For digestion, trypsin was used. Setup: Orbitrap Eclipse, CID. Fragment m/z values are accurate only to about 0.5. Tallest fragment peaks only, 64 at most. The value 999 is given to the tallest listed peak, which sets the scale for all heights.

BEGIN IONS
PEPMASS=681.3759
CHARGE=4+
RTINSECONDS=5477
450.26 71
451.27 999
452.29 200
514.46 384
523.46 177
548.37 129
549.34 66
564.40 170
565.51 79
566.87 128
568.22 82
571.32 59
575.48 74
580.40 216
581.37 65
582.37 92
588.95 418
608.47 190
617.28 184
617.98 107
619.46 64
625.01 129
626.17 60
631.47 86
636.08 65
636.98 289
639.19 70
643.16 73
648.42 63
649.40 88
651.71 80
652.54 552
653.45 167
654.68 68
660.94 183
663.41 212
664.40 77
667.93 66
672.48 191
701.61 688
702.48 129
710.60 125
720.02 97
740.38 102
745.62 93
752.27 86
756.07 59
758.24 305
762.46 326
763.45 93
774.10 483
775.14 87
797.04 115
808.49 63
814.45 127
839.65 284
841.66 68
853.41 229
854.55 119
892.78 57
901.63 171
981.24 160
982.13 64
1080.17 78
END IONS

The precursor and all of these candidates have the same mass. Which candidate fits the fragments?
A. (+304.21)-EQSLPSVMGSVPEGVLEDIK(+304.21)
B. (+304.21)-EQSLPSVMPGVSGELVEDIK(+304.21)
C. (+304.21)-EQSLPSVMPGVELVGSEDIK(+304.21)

Answer: A

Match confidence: almost certain
Peak assignments:
451.27  y1
701.61  b11-H2O(2+) or y10(2+)
774.10  y12(2+)
588.95  b8(2+)
762.46  b4
839.65  y13(2+)
452.29  y1 iso1
660.94  b10(2+)
901.63  b15(2+)
564.40  y2
981.24  y16(2+)
814.45  b13-H2O(2+)
710.60  b11(2+)
745.62  y11(2+)
763.45  b4 iso1
649.40  b3
565.51  y2 iso1
1080.17  b18(2+)
808.49  y4